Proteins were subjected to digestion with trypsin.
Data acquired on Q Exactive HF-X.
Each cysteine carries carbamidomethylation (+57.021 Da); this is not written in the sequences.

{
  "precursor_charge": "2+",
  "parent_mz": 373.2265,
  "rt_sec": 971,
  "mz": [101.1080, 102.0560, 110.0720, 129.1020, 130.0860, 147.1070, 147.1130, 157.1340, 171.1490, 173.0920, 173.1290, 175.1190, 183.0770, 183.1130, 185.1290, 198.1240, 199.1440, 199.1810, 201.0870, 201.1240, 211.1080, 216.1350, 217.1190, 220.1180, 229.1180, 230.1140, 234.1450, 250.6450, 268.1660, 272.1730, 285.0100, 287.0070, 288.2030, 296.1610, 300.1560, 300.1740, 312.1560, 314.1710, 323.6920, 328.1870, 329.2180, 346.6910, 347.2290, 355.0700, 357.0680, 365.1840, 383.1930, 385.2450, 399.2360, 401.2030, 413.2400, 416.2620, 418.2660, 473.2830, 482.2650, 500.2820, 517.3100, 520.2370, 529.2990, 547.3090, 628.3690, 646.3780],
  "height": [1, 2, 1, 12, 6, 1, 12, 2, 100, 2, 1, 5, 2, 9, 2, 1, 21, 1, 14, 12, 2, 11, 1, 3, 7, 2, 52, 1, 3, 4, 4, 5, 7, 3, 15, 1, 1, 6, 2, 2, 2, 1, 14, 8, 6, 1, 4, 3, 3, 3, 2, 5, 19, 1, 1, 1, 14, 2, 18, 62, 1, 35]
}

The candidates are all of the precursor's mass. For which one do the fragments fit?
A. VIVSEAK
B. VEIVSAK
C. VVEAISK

Select C (VVEAISK). Totals of matched b and y ions: 3 for A, 4 for B and 9 for C.

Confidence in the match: high, 99%
Assignments:
| m/z | ion |
|---|---|
| 171.1490 | a2 |
| 547.3090 | y5 |
| 234.1450 | y2 |
| 646.3780 | y6 |
| 199.1440 | b2 |
| 418.2660 | y4 |
| 529.2990 | y5-H2O |
| 300.1560 | int. VEA |
| 347.2290 | y3 |
| 201.0870 | int. EA |
| 129.1020 | y1-H2O |
| 201.1240 | y4-NH3++ |
| 147.1130 | y1 |
| 216.1350 | y2-H2O |
| 229.1180 | int. VE |
| 130.0860 | y1-NH3 |
| 314.1710 | int. EAI |
| 296.1610 | int. EAI-H2O |
| 401.2030 | int. EAIS |
| 173.0920 | int. EA-CO |
| 183.0770 | int. EA-H2O |
| 157.1340 | int. AI-CO |
| 323.6920 | y6++ |
| 413.2400 | int. VEAI |
| 328.1870 | b3 |
| 102.0560 | immonium E |
| 329.2180 | y3-H2O |
| 185.1290 | int. AI |
| 211.1080 | int. VE-H2O |
| 101.1080 | immonium K |
| 628.3690 | y6-H2O |
| 217.1190 | y2-NH3 |